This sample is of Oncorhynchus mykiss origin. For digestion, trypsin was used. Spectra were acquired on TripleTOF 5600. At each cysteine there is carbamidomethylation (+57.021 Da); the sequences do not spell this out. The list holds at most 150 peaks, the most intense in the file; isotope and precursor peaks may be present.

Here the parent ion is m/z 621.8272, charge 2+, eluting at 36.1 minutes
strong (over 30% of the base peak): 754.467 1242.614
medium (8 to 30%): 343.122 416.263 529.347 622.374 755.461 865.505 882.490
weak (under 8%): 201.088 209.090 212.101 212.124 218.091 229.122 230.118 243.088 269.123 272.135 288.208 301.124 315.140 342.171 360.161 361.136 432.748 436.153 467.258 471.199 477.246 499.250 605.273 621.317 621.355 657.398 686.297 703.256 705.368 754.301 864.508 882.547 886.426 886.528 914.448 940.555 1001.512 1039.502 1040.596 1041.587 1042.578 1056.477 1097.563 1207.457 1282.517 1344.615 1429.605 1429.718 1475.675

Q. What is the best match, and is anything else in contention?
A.
- DSGTQPQLQIR - near certain

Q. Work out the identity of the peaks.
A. y2 = 288.208, b4-H2O = 343.122, b4 = 361.136, y3 = 416.263, y4 = 529.347, y5 = 657.398, y6 = 754.467, y7-NH3 = 865.505, y9 = 1040.596

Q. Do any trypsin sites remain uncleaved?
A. Zero missed sites.

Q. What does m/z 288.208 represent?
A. Identity of m/z 288.208: y2 - the last 2 residues (IR), charge 1+.

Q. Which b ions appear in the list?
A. b4.